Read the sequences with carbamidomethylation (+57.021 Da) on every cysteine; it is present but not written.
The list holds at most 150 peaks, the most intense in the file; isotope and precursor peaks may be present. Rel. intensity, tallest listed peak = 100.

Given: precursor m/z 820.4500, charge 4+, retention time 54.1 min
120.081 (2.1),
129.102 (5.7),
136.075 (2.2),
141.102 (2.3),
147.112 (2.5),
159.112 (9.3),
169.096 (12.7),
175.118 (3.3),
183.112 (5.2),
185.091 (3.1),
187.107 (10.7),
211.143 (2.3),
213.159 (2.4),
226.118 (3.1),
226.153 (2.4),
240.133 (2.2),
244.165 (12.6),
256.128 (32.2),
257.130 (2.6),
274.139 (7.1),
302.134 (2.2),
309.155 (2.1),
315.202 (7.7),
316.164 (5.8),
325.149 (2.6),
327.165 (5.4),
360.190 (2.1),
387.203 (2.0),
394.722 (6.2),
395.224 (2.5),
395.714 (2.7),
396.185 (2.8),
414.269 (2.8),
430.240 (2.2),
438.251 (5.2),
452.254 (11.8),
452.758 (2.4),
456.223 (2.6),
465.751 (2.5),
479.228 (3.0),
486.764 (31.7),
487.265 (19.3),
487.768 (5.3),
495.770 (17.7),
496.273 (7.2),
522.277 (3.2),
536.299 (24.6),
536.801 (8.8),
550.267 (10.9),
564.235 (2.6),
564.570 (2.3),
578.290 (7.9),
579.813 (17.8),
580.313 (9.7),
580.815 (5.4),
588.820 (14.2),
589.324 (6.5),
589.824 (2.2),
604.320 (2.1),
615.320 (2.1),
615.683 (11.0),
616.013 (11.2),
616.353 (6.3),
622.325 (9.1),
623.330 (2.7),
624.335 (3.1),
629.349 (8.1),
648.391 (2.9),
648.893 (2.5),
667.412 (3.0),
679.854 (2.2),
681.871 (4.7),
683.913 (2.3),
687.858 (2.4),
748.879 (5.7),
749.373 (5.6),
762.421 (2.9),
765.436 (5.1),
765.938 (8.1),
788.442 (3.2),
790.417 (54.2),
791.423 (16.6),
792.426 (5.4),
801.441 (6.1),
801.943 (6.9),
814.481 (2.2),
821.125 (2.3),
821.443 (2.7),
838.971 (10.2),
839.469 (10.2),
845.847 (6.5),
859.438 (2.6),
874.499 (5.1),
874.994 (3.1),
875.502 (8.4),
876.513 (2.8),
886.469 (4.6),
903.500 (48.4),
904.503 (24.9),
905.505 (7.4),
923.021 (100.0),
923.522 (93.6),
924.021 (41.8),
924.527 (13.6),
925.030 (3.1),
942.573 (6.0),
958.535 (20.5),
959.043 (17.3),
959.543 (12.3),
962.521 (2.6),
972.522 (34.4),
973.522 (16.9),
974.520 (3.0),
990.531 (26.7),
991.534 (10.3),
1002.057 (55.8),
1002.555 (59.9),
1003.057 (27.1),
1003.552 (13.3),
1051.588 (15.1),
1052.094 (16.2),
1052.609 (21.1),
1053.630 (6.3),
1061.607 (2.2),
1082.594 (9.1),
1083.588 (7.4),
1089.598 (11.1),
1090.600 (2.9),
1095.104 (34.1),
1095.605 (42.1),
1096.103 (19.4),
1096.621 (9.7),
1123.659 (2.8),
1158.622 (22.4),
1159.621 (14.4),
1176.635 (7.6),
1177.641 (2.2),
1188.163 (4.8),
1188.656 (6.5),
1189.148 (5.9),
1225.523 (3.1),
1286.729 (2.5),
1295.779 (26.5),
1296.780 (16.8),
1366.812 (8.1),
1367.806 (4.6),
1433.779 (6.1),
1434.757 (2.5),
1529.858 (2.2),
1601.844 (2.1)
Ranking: {"(+43.01)-AAPRPSPAISVSVSAPAFYAPQKKFGPVVAPK": "firm"}
Elemental formula: C153H240N40O40; Theoretical neutral mass: 3277.7976 Da; Explained intensity: 55%; Bonds covered: 19 of 31; Order not shown by the fragments: A1-P5, S6-I9, S10-V11, P21-K23, G26-V28
Peak annotations:
mz,ion
147.112,y1
244.165,y2
315.202,y3
414.269,y4
667.412,y7
814.481,y8
942.573,y9
1295.779,y12
648.391,y12 2+
1366.812,y13
683.913,y13 2+
1529.858,y14
765.436,y14 2+
838.971,y15 2+
874.499,y16 2+
923.021,y17 2+
615.683,y17 3+
958.535,y18 2+
1002.057,y19 2+
1051.588,y20 2+
1095.104,y21 2+
1188.163,y23 2+
536.299,b5
1434.757,b15
801.943,b17 2+
129.102,y1-H2O
226.153,y2-H2O
1053.630,y10-NH3
387.203,b8-H2O 2+
240.133,int(APA)
256.128,int(SPA)
274.139,int(SVS)
316.164,int(PAF)
327.165,int(SAPA)
430.240,int(KFGP)
479.228,int(PAFY)
550.267,int(PAFYA)
120.081,imm F
136.075,imm Y
257.130,int(SPA) isotope
616.013,y17 3+ isotope
616.353,y17 3+ 2nd isotope
648.893,y12 2+ isotope
765.938,y14 2+ isotope
839.469,y15 2+ isotope
874.994,y16 2+ isotope
923.522,y17 2+ isotope
924.021,y17 2+ 2nd isotope
924.527,y17 2+ 3rd isotope
959.043,y18 2+ isotope
959.543,y18 2+ 2nd isotope
1002.555,y19 2+ isotope
1003.057,y19 2+ 2nd isotope
1003.552,y19 2+ 3rd isotope
1052.094,y20 2+ isotope
1095.605,y21 2+ isotope
1096.103,y21 2+ 2nd isotope
1188.656,y23 2+ isotope
1189.148,y23 2+ 2nd isotope
1296.780,y12 isotope
1367.806,y13 isotope

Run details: The sample material stems from Homo sapiens. Digested with trypsin. For these spectra the fragmentation method was HCD.